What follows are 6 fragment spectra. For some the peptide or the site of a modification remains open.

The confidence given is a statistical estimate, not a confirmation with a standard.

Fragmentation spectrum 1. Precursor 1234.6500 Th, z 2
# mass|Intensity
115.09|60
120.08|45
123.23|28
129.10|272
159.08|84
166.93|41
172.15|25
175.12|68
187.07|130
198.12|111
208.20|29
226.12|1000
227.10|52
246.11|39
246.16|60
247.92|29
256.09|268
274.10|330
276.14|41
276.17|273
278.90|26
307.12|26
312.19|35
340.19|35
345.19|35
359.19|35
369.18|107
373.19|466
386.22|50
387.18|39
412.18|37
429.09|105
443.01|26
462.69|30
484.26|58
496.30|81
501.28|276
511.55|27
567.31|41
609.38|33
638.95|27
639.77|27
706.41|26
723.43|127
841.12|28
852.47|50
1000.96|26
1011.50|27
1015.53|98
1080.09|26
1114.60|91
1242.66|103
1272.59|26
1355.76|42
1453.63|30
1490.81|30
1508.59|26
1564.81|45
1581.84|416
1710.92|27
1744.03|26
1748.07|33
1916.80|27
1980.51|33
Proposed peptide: DASIPQFKPEIQVYENIHLAR, probability 0.99
Ions assigned: 373.19 PQF internal, 1581.84 y_13, 274.10 b_3, 501.28 PQFK internal, 256.09 b_3-H2O, 187.07 b_2, 723.43 y_6, 369.18 b_4-H2O, 1242.66 y_10, 1015.53 y_8, 1114.60 y_9, 159.08 a_2, 496.30 y_4, 175.12 y_1, 246.16 y_2, 852.47 y_7, 1564.81 y_13-NH3, 120.08 F immonium, 567.31 PEIQV internal, 387.18 b_4, 246.11 a_3, 359.19 a_4, 340.19 PEI internal

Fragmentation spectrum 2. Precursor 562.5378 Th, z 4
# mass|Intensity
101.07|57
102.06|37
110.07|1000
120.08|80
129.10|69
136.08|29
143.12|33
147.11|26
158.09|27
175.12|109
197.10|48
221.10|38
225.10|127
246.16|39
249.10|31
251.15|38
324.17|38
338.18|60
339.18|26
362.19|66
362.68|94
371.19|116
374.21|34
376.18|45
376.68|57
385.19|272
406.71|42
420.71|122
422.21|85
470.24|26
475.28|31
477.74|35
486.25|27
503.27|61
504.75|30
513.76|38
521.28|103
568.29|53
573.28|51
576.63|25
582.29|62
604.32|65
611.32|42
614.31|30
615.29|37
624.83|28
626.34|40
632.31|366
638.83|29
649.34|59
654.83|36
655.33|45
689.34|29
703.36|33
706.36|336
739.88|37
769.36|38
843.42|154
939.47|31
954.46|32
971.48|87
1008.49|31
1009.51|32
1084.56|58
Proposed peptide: QRAFEHAVSHLQHGQFQAR, probability 0.98
Ions assigned: 110.07 H immonium, 632.31 b_5, 706.36 y_6, 385.19 b_6²⁺, 843.42 y_7, 225.10 SH internal, 420.71 b_7²⁺, 175.12 y_1, 521.28 y_4, 971.48 y_8, 422.21 y_7²⁺, 120.08 F immonium, 362.19 y_9³⁺, 604.32 a_5, 582.29 b_10²⁺, 503.27 b_4, 338.18 SHL internal, 649.34 y_5, 1084.56 y_9, 376.68 b_6-NH3²⁺, 101.07 a_1, 573.28 b_10-H2O²⁺, 197.10 SH-CO internal, 376.18 b_6-H2O²⁺, 655.33 y_11²⁺ isotope, 611.32 y_10²⁺, 246.16 y_2, 251.15 HL internal, 769.36 b_6, 324.17 VSH internal, 513.76 b_9²⁺, 615.29 b_5-NH3, 739.88 y_13²⁺, 102.06 E immonium, 654.83 y_11²⁺, 477.74 y_8-NH3²⁺, 374.21 y_3, 954.46 y_8-NH3, 475.28 a_4, 1008.49 b_9-H2O, 504.75 b_9-H2O²⁺, 614.31 b_5-H2O, 638.83 b_11²⁺, 689.34 y_6-NH3, 158.09 y_1-NH3, 486.25 y_8²⁺, 339.18 b_3-NH3, 470.24 b_8²⁺

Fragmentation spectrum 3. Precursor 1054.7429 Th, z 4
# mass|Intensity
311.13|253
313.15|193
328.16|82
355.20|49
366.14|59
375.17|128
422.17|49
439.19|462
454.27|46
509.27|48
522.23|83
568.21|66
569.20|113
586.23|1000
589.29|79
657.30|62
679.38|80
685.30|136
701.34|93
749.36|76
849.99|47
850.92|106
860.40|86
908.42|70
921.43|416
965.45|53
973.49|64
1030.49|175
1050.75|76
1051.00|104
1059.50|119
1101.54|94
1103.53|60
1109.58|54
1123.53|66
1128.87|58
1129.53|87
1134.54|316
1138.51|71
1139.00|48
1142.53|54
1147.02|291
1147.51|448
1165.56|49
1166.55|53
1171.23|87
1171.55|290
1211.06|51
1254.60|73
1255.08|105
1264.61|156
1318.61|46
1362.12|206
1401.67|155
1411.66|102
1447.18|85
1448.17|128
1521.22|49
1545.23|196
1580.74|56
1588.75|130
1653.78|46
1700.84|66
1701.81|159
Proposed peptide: QAQQMVQPQ(deam)SPVAVSQSKPGC(cam)YDNGKHYQINQQWER, probability 0.65; alternatively QAQQMVQ(deam)PQSPVAVSQSKPGC(cam)YDNGKHYQINQQWER, probability 0.15; alternatively QAQQMVQPQSPVAVSQSKPGC(cam)YDNGKHYQINQQWER isolated at M+1, probability 0.10; alternatively Q(deam)AQQMVQPQSPVAVSQSKPGC(cam)YDNGKHYQINQQWER, probability 0.05
Ions assigned (first sequence): 439.19 b_4-NH3, 1147.51 y_18²⁺ isotope, 1147.02 y_18²⁺, 311.13 b_3-NH3, 1362.12 y_22²⁺, 1545.23 y_26²⁺, 1030.49 y_26³⁺, 1701.81 y_29²⁺, 1264.61 y_9, 1401.67 y_10, 1588.75 y_27²⁺, 1059.50 y_27³⁺, 850.92 y_13²⁺, 1411.66 y_23²⁺, 1101.54 y_8, 701.34 y_10²⁺, 860.40 y_6, 1447.18 y_24²⁺, 328.16 b_3, 1254.60 y_20²⁺, 1138.51 y_18-NH3²⁺, 908.42 y_14²⁺, 1700.84 y_13, 973.49 y_7, 1211.06 y_19²⁺, 355.20 SPVA internal, 1318.61 y_21²⁺, 454.27 PVAVS internal

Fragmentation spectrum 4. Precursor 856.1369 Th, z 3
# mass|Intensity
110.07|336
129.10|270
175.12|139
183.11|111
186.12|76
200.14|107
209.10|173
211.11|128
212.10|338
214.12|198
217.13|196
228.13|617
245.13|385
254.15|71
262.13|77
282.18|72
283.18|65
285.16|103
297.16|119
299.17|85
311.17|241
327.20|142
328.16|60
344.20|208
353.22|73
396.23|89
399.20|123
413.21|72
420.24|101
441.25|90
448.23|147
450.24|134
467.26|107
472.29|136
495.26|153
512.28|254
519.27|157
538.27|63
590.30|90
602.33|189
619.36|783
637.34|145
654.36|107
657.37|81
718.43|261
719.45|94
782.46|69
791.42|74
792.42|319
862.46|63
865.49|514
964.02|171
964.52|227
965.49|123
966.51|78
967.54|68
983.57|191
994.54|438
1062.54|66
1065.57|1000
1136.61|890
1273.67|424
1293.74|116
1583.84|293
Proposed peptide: LNVNAKPFVPNVHAAEFVPSFLR, probability 0.99
Ions assigned: 1065.57 y_9, 1136.61 y_10, 619.36 y_5, 228.13 b_2, 865.49 y_7, 994.54 y_8, 1273.67 y_11, 245.13 PF internal, 212.10 PN internal, 110.07 H immonium, 792.42 y_14²⁺, 1583.84 y_14, 718.43 y_6, 512.28 b_5, 311.17 VPN internal, 964.52 y_17²⁺ isotope, 344.20 PFV internal, 214.12 NV internal, 217.13 PF-CO internal, 983.57 b_9, 602.33 y_5-NH3, 209.10 HA internal, 964.02 y_17²⁺, 519.27 PNVHA internal, 495.26 b_5-NH3, 448.23 PNVH internal, 637.34 y_11²⁺, 327.20 b_3, 175.12 y_1, 472.29 KPFV internal, 211.11 b_2-NH3, 399.20 NVNA internal, 1293.74 b_12, 654.36 PFVPNV internal, 200.14 a_2, 285.16 VNA internal, 590.30 PNVHAA internal, 441.25 b_4, 186.12 NV-CO internal, 328.16 NVN internal

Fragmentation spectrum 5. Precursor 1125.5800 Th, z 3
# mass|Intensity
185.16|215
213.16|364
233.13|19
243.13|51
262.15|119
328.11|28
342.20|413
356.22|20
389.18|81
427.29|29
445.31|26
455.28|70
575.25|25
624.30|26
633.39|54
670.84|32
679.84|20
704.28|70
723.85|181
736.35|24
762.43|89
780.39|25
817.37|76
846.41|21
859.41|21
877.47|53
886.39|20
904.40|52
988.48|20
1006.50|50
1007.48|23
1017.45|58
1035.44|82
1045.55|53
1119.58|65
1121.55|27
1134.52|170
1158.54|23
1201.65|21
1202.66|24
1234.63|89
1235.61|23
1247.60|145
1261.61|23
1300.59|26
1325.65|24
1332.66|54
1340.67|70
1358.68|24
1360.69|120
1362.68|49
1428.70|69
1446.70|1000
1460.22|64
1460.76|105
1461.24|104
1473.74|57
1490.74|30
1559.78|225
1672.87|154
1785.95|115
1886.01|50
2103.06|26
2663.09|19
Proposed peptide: VLELPYQGEELSMVILLPDDIEDESTGLKK isolated at M+1, probability 0.90
Ions assigned: 1446.70 y_13, 342.20 b_3, 213.16 b_2, 1559.78 y_14, 185.16 a_2, 723.85 y_13²⁺, 1672.87 y_15, 1785.95 y_16, 762.43 y_7, 1234.63 y_11, 389.18 PYQ internal, 1340.67 b_12-H2O, 704.28 PYQGEE internal, 455.28 b_4, 1428.70 y_13-H2O, 1119.58 y_10, 1460.22 y_26²⁺, 633.39 y_6, 877.47 y_8, 243.13 LE internal, 1006.50 y_9, 427.29 a_4, 328.11 PDD internal, 445.31 y_4, 2103.06 y_19, 780.39 y_14²⁺, 575.25 PYQGE internal, 1358.68 b_12, 988.48 y_9-H2O, 356.22 LEL internal

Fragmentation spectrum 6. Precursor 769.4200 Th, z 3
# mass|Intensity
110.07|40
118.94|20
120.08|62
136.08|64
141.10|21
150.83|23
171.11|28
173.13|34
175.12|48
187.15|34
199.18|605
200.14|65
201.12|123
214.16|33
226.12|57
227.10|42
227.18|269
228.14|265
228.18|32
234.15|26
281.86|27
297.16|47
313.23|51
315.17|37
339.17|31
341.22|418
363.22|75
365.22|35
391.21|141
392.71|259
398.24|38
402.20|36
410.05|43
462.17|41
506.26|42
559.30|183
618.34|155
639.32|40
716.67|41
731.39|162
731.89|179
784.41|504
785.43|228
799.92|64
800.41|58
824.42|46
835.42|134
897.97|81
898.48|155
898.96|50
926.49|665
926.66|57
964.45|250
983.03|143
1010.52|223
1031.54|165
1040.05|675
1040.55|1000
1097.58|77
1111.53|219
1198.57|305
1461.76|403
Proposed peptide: IINLGPVHPGPLSPEPQPMGVR isolated at M+1, probability 0.85; alternatively something else, probability 0.15
Ions assigned: 1040.55 y_20²⁺ isotope, 1040.05 y_20²⁺, 926.49 y_18²⁺, 199.18 a_2, 784.41 y_7, 341.22 b_3, 1461.76 y_14, 227.18 b_2, 228.14 IN internal, 392.71 y_7²⁺, 1010.52 y_9, 559.30 y_5, 731.89 y_14²⁺ isotope, 1031.54 y_20-NH3²⁺, 731.39 y_14²⁺, 898.48 y_17²⁺ isotope, 983.03 y_19²⁺, 391.21 GPVH internal, 201.12 LS internal, 897.97 y_17²⁺, 200.14 IN-CO internal, 799.92 y_15²⁺, 226.12 PQ internal, 313.23 a_3, 175.12 y_1, 227.10 PE internal, 110.07 H immonium, 398.24 INLG internal, 365.22 PGPL internal, 173.13 LS-CO internal, 171.11 LG internal

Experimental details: The sample was obtained from Homo sapiens. Cleavage enzyme: trypsin. How were the ions fragmented? By HCD.